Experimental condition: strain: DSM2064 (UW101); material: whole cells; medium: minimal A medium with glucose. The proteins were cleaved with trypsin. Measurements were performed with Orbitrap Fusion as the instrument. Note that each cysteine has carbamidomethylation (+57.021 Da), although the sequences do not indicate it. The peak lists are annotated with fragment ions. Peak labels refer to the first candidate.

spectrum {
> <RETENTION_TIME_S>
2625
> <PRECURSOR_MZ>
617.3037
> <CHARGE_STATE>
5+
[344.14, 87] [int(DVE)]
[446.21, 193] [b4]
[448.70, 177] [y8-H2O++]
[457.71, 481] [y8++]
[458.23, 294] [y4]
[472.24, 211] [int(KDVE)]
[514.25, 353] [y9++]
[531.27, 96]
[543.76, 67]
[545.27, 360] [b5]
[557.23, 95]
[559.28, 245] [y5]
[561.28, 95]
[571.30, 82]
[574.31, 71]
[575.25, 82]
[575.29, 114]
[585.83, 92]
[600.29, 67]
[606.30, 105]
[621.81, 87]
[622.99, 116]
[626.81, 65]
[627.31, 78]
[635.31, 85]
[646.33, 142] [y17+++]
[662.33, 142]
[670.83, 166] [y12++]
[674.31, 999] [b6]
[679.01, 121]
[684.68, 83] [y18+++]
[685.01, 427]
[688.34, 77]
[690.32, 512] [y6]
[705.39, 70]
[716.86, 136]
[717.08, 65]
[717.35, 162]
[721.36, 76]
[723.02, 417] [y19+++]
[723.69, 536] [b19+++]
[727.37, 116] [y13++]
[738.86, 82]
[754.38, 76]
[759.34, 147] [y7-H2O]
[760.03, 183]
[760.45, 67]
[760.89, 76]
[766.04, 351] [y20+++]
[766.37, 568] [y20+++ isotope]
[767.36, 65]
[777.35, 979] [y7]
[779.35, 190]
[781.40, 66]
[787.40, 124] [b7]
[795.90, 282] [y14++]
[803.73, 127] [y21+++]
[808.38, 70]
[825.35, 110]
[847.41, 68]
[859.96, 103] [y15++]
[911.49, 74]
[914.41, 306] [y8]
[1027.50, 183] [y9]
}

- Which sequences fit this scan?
  1) AMKDVEIEDDAFKHIEAIIHSMTPGER	firm